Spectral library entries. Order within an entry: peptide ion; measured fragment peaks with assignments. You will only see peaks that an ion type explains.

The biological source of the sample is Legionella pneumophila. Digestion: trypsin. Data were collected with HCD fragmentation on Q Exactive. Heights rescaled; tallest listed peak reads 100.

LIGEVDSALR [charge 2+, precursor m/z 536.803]
<pre>
102.055 -> I=2 "E immonium"
158.093 -> I=2 "y1-NH3"
159.076 -> I=2 "int(SA)"
171.113 -> I=3 "int(IG)"
175.119 -> I=8 "y1"
187.071 -> I=3 "int(GE)"
199.181 -> I=74 "a2"
227.175 -> I=15 "b2"
284.197 -> I=4 "b3"
286.140 -> I=2 "int(GEV)"
300.155 -> I=3 "int(IGE)"
446.272 -> I=16 "y4"
561.300 -> I=12 "y5"
660.368 -> I=16 "y6"
771.400 -> I=14 "y7-H2O"
789.411 -> I=5 "y7"
828.421 -> I=3 "y8-H2O"
846.432 -> I=100 "y8"
959.516 -> I=6 "y9"
</pre>
Confidence: 0.99

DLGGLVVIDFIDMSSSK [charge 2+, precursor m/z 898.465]
<pre>
120.081 -> I=40 "F immonium"
201.124 -> I=46 "a2"
228.134 -> I=43 "int(LGG)"
229.118 -> I=28 "b2"
286.140 -> I=19 "b3"
315.166 -> I=27 "a4"
328.187 -> I=47 "int(VID)"
343.161 -> I=100 "b4"
428.250 -> I=57 "a5"
456.246 -> I=67 "b5"
527.319 -> I=26 "a6"
537.304 -> I=52 "b6-H2O"
539.250 -> I=21 "y5"
555.314 -> I=83 "b6"
654.277 -> I=21 "y6"
914.429 -> I=23 "y8"
1029.457 -> I=44 "y9"
1142.541 -> I=52 "y10"
1241.610 -> I=63 "y11"
1340.679 -> I=30 "y12"
</pre>
Confidence: 0.99

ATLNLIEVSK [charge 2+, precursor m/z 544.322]
<pre>
129.102 -> I=33 "y1-H2O"
130.086 -> I=11 "y1-NH3"
145.097 -> I=54 "a2"
147.113 -> I=29 "y1"
155.082 -> I=15 "b2-H2O"
173.092 -> I=56 "b2"
187.144 -> I=32 "int(TL-CO)"
197.129 -> I=10 "int(TL-H2O)"
200.139 -> I=16 "int(LN-CO)"
215.139 -> I=15 "int(TL)"
216.134 -> I=8 "y2-H2O"
228.134 -> I=58 "int(LN)"
234.145 -> I=45 "y2"
243.134 -> I=14 "int(IE)"
268.165 -> I=31 "b3-H2O"
333.213 -> I=29 "y3"
341.218 -> I=35 "int(LNL)"
342.203 -> I=7 "int(IEV)"
356.218 -> I=8 "int(LIE)"
383.192 -> I=8 "b4-NH3"
444.245 -> I=13 "y4-H2O"
462.256 -> I=46 "y4"
470.261 -> I=16 "int(NLIE)"
513.303 -> I=8 "b5"
575.340 -> I=69 "y5"
688.424 -> I=53 "y6"
785.441 -> I=14 "y7-NH3"
802.467 -> I=100 "y7"
915.551 -> I=46 "y8"
</pre>
Confidence: 0.99